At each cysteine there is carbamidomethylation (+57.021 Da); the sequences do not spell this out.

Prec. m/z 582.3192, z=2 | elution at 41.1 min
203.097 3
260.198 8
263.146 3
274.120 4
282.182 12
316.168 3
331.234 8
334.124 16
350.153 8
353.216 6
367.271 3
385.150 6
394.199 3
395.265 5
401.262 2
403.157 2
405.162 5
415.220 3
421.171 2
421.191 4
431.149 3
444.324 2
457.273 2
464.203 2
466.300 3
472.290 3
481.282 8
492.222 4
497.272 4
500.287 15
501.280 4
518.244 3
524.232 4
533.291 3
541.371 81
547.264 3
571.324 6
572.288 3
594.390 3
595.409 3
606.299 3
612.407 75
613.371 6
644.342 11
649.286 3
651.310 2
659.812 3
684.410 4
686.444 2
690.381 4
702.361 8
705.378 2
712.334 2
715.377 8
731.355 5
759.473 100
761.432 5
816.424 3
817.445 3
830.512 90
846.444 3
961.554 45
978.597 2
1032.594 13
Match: MAMAFAPLAIK (prob. 99%)
Chemical formula: C54H90N12O12S2; Precursor mass error: -0.4 ppm; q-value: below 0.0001; Source protein: 3-phosphoshikimate 1-carboxyvinyltransferase (aroA, A0AAC9GI38); Protein positions: 367-377; Observed mass: 1162.624 Da; Residues the ladder does not order: I10-K11
Peak annotations: 260.198 y_2, 331.234 y_3, 444.324 y_4, 541.371 y_5, 612.407 y_6, 759.473 y_7, 830.512 y_8, 961.554 y_9, 481.282 y_9 2+, 1032.594 y_10, 334.124 b_3, 405.162 b_4, 274.120 internal AMA, 282.182 internal APL, 316.168 internal FAP, 350.153 internal MAF, 353.216 internal APLA, 395.265 internal PLAI, 421.191 internal AMAF

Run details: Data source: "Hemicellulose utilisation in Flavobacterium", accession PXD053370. Taxon: Flavobacterium sp. F52. Digestion enzyme: trypsin. Which instrument? Orbitrap Fusion.